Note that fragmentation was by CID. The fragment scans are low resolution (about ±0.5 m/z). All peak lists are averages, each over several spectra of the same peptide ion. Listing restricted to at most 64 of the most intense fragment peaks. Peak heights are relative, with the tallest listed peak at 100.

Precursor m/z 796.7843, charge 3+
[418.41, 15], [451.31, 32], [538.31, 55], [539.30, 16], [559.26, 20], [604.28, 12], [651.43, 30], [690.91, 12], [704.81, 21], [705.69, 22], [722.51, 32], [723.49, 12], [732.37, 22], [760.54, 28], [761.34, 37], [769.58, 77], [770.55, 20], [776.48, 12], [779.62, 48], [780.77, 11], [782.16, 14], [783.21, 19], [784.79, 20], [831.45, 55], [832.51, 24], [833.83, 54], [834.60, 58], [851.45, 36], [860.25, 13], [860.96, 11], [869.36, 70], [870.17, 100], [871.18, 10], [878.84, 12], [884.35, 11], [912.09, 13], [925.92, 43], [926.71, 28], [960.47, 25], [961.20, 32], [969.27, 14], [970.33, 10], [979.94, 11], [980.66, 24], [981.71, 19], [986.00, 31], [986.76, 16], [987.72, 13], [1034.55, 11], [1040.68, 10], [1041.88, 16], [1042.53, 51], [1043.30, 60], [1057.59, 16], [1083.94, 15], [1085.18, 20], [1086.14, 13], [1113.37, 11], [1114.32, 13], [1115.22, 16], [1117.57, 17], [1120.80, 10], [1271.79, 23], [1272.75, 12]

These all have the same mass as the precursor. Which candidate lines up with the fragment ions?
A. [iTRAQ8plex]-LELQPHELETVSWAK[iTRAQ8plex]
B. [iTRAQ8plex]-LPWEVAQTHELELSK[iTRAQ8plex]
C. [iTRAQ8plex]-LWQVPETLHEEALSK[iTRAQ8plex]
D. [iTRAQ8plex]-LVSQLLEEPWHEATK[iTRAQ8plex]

(C)

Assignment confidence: secure
Explained peaks:
418.41: b1
451.31: y1
538.31: y2
539.30: y2 iso1
559.26: y7++
604.28: b2
651.43: y3
704.81: b9++
722.51: y4
723.49: y4 iso1
732.37: b3
760.54: b10-H2O++
769.58: b10++
779.62: y11++
831.45: b4
832.51: b4 iso1
833.83: b11++
851.45: y5
869.36: b12++
925.92: b13++
960.47: b14-H2O++
980.66: y6
981.71: y6 iso1
986.00: y14++
1057.59: b6
1117.57: y7
1271.79: b8
1272.75: b8 iso1